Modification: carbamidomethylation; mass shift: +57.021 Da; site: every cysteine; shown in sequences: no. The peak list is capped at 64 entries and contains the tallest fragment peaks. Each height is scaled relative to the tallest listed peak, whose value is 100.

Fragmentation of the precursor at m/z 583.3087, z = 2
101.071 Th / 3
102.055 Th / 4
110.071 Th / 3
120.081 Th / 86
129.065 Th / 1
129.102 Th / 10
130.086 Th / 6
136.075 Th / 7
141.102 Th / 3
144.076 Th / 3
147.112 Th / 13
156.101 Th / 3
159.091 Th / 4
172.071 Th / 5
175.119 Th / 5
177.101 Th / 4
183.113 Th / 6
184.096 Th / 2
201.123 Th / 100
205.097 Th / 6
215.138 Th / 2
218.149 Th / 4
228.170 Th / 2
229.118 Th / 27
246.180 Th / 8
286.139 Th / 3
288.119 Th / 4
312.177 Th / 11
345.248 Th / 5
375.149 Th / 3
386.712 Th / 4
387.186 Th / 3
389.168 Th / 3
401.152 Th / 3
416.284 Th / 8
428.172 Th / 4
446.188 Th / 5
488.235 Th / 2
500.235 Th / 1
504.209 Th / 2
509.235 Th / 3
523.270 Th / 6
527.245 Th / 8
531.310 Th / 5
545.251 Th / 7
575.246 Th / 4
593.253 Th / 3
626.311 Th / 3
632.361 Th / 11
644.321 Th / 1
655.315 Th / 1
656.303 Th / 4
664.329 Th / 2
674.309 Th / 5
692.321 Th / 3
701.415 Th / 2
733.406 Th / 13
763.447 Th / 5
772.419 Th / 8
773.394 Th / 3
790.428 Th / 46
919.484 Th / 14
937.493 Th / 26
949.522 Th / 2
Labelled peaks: 147.112 y1 | 246.180 y2 | 345.248 y3 | 416.284 y4 | 531.310 y5 | 632.361 y6 | 733.406 y7 | 790.428 y8 | 937.493 y9 | 229.118 b2 | 129.102 y1-H2O | 130.086 y1-NH3 | 228.170 y2-H2O | 772.419 y8-H2O | 773.394 y8-NH3 | 386.712 y8-H2O 2+ | 919.484 y9-H2O | 201.123 a2 | 177.101 internal FG-CO | 205.097 internal FG | 286.139 internal DAV | 288.119 internal TDA | 375.149 internal GTTD | 387.186 internal TDAV | 389.168 internal TTDA | 120.081 immonium F
Hits:
- DLFGTTDAVVK, probability 99%
Modifications: none
Elemental formula: C52H84N12O18
Precursor error: +0.2 ppm
Explained intensity: 75%
Bond coverage: 9 of 10
Precursor neutral mass: 1164.603 Da
Termini: one end was not made by the enzyme
Order not fixed by the main ion series: D1-L2

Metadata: Origin (species): Homo sapiens. Lysates competed with 20 µM compound or DMSO, enriched on UNC0965 streptavidin beads, eluted, reduced, alkylated, precipitated, trypsin digested, SPE desalted; nano-UPLC EASY-spray C18, 60 min gradient, Q Exactive DDA top15 HCD, label-free quantification. Sample conditions: strain: peripheral blood mononuclear cells; material: whole cell lysate; extract: affinity pull-down on immobilised UNC0965 (biotinylated UNC0638). The protease used was trypsin. The mass spectrometer used for acquisition was Q Exactive. The peak lists were processed by MaxQuant, which moves fragments of known charge to their 1+ m/z.